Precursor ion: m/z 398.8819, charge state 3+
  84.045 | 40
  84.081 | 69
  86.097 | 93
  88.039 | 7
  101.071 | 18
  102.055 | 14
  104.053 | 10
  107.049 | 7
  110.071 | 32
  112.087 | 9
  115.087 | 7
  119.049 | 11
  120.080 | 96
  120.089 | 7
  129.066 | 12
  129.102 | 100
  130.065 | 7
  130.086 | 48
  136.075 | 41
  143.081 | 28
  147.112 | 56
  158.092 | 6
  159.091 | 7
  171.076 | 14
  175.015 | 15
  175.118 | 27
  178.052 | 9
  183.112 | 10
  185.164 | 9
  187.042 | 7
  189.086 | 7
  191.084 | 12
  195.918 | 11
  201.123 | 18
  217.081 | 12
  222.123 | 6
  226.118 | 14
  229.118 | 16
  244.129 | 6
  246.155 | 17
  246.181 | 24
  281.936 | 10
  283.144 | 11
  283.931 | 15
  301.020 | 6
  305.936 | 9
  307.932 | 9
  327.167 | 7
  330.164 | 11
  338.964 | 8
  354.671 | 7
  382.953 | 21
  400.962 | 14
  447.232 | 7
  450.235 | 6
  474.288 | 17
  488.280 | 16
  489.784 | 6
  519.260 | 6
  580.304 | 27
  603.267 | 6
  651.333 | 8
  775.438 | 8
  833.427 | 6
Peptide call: TDKQFTDLVK (0.90)
Molecular formula: C53H87N13O18 | Monoisotopic mass: 1193.6292 Da | Precursor error: -4.5 ppm | Bonds covered: 4 of 9 | Order not fixed by the main ion series: T1-D2, K3-T6, D7-L8
Fragment annotation: y1 147.11, y2 246.18, y4 474.29, y8++ 489.78, b2 217.08, y1-H2O 129.10, y1-NH3 130.09, y7-NH3 833.43, b3-H2O 327.17, b5-NH3 603.27, a2 189.09, internal TDL 330.16, immonium Q-NH3 84.05, immonium K-NH3 84.08, immonium L/I 86.10, immonium D 88.04, immonium Q 101.07, immonium F 120.08

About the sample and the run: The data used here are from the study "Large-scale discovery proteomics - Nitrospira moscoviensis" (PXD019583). The specimen is from Nitrospira moscoviensis. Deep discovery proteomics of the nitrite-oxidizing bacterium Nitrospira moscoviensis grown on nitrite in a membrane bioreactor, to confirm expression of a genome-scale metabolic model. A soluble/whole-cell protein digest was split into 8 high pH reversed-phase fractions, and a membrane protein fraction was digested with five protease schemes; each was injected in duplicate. Sample details: run type: fraction series; strain: M-1; genome: NZ_CP011801.1; material: cells; medium: NOB mineral salts medium with nitrite; setting: membrane bioreactor, steady state; extract: soluble protein fraction, high pH reversed-phase fractionated; fraction: high pH fraction 3. Digestion was done with trypsin. Recorded on Q Exactive.